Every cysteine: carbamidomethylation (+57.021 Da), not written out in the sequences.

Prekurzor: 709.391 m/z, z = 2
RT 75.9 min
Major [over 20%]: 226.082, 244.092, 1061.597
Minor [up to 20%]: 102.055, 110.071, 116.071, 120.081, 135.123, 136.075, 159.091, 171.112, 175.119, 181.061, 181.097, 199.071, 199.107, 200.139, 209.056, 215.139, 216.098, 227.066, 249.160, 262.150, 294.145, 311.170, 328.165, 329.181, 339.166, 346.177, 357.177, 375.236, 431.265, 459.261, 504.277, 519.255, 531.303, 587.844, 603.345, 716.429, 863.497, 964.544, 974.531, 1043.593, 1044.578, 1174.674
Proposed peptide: ENLPTFLVELSR, probability 99%
Modified residues: none; Protein: Importin subunit beta-1 (KPNB1, Q14974); Precursor neutral mass: 1416.767 Da; Residues the ladder does not order: E1-N2
Identified fragments:
- a1, 102.055
- immonium F, 120.081
- internal PT-28, 171.112
- y1, 175.119
- internal PT-18, 181.097
- internal PT, 199.107
- a2, 216.098
- b2-18, 226.082
- b2-17, 227.066
- b2, 244.092
- y2, 262.150
- internal PTF-18, 328.165
- a3, 329.181
- b3-18, 339.166
- internal PTF, 346.177
- b3, 357.177
- y3, 375.236
- internal LPTF, 459.261
- y4, 504.277
- y9(2+), 531.303
- y10(2+), 587.844
- y5, 603.345
- y6, 716.429
- y7, 863.497
- y8, 964.544
- y9-18, 1043.593
- y9-17, 1044.578
- y9, 1061.597
- y10, 1174.674

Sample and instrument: The material is from Homo sapiens. Sample conditions: strain: HCA2-hTert; material: primary fibroblasts; genotype: ATG7 knockout; treatment: heavy SILAC labeling (13C6 Arg, 13C6 Lys); time: 6 days of labeling; medium: SILAC MEM with 15% dialyzed FBS; setting: confluent quiescent culture. The fragmentation method was HCD.